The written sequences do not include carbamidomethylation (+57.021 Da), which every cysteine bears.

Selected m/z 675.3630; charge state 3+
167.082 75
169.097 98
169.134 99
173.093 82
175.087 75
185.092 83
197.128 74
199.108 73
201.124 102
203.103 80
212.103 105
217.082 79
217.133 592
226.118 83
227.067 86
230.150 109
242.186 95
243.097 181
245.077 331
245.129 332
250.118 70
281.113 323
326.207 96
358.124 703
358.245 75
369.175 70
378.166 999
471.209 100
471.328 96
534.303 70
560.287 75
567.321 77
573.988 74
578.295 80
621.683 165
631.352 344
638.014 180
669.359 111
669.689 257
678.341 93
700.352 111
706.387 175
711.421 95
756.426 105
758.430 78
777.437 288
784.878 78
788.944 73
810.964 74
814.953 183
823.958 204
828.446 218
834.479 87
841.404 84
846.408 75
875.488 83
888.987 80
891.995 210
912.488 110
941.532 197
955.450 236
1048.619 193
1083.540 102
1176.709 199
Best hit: [Acetyl]-AEDIKTKIKNYKTAPFD
Chance of being right: 0.99
Next best: none close
Mods: acetylation on the N-terminus
Theoretical neutral mass: 2023.0626 Da
Share of listed intensity explained: 63%
Bonds covered: 11 of 16
Protein: Cytochrome c oxidase subunit 6B1 (Cox6b1, P56391)
Location: 2-18
Taxon: Mus musculus
Measured neutral mass: 2023.067 Da
Fragment matches: y2 (281.11) | y3 (378.17) | y6 (678.34) | y7 (841.40) | y8 (955.45) | y9 (1083.54) | y13 2+ (777.44) | b2 (243.10) | b3 (358.12) | b4 (471.21) | b6 (700.35) | b7 (828.45) | b8 (941.53) | b14 2+ (823.96) | b14-H2O 2+ (814.95) | p-H2O 3+ (669.36) | p-NH3 3+ (669.69) | internal AP (169.10) | internal TA (173.09) | internal ED-CO (217.08) | internal PF-CO (217.13) | internal ED-H2O (227.07) | internal KT (230.15) | internal IK (242.19) | internal ED (245.08) | internal PF (245.13) | internal KTK (358.25) | internal IKTK (471.33) | internal KNYK (534.30)

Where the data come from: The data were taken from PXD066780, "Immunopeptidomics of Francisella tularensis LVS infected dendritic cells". The peptides were not produced by a protease digestion step. The measurements were made on Q Exactive.